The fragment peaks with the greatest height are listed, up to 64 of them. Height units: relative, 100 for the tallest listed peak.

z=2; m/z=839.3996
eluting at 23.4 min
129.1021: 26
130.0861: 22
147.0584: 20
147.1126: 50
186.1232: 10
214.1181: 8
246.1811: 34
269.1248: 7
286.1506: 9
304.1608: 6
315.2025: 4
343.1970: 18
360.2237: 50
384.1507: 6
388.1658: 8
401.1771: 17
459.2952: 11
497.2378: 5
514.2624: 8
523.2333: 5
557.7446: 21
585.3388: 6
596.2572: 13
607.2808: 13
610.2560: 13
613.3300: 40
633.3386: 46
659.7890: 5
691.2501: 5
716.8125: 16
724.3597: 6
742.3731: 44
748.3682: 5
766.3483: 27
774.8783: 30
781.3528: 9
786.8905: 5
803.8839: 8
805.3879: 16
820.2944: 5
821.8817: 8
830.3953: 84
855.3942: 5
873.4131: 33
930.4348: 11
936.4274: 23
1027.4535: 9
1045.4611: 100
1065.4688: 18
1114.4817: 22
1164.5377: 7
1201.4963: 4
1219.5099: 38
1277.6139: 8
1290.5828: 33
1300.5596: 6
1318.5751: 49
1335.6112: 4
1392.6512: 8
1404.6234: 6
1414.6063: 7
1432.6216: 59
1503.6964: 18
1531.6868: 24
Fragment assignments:
y1: 147.1126
y2: 246.1811
y3: 360.2237
y4: 459.2952
y5: 633.3386
y6: 748.3682
y7: 805.3879
y8: 936.4274
y9: 1065.4688
y10: 1164.5377
y11: 1277.6139
y12: 1392.6512
y13^2: 774.8783
b2: 286.1506
b3: 401.1771
b4: 514.2624
b5: 613.3300
b6: 742.3731
b7: 873.4131
b8: 930.4348
b9: 1045.4611
b9^2: 523.2333
b10: 1219.5099
b10^2: 610.2560
b11: 1318.5751
b11^2: 659.7890
b12: 1432.6216
b12^2: 716.8125
b13: 1531.6868
b13^2: 766.3483
y1-H2O: 129.1021
y1-NH3: 130.0861
y3-NH3: 343.1970
b2-NH3: 269.1248
b3-NH3: 384.1507
b4-NH3: 497.2378
b6-H2O: 724.3597
b7-H2O: 855.3942
b9-H2O: 1027.4535
b10-H2O: 1201.4963
b11-H2O: 1300.5596
b12-H2O: 1414.6063
a5: 585.3388
a11: 1290.5828
a12: 1404.6234
a13: 1503.6964
prec-H2O^2: 830.3953
VN-CO internal: 186.1232
VN internal: 214.1181
C[Propionamide]VN internal: 388.1658
Peptide matches:
  ERDLVEMGDC[Propionamide]VNVK | 0.90
Elemental formula: C68H116N20O25S2 | Share of listed intensity explained: 88% | Cleavages seen: 13 of 13 | Organism: Akkermansia muciniphila | Order not fixed by the main ion series: none

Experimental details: Sample species: Akkermansia muciniphila ATCC BAA-835. Sample conditions: strain: MucT (ATCC BAA-835); material: cells; medium: basal medium; treatment: vehicle control; time: 21 h. Protease for the digest: trypsin. The instrument in this experiment was Orbitrap Exploris 480; ions were fragmented by HCD.